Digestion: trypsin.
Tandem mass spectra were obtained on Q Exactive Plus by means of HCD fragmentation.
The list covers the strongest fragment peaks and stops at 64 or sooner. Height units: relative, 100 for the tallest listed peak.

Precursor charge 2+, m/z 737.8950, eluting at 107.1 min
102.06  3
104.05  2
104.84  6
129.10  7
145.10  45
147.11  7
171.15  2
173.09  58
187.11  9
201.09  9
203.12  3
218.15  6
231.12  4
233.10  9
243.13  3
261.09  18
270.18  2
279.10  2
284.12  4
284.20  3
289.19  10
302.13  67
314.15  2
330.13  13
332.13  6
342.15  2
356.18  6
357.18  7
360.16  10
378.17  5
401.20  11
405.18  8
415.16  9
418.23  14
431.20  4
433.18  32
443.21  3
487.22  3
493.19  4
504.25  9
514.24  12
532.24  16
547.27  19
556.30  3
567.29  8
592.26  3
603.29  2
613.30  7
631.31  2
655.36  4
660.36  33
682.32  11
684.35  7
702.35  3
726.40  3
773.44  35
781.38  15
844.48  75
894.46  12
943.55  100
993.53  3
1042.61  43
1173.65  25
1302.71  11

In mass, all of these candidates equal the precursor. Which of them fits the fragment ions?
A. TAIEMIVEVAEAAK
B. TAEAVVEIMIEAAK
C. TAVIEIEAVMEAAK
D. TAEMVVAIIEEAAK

The answer is D.

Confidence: 99%
Annotated peaks: 943.55 is y9; 844.48 is y8; 302.13 is b3; 173.09 is b2; 145.10 is a2; 1042.61 is y10; 773.44 is y7; 660.36 is y6; 433.18 is b4; 1173.65 is y11; 547.27 is y5; 261.09 is int(EM); 532.24 is b5; 418.23 is y4; 514.24 is b5-18; 1302.71 is y12; 401.20 is y4-17; 289.19 is y3; 360.16 is int(EMV); 201.09 is int(AE); 415.16 is b4-18; 233.10 is int(EM-28); 504.25 is a5; 405.18 is a4; 147.11 is y1; 129.10 is y1-18; 613.30 is b6-18; 218.15 is y2; 332.13 is int(AEM); 231.12 is int(MV); 284.12 is b3-18; 431.20 is int(AEMV); 203.12 is int(MV-28); 102.06 is imm E; 284.20 is int(VAI); 243.13 is int(IE); 443.21 is int(IEEA); 702.35 is b7; 104.05 is imm M; 270.18 is int(VVA); 631.31 is b6; 342.15 is int(EMV-18)
Probably co-isolated: DVDYVVEDGQVVIVDSFTGR, 3+, precursor 738.03. Ions: 330.13 is b3; 493.19 is b4; 567.29 is y5; 592.26 is b5; 682.32 is y6; 781.38 is y7; 993.53 is y9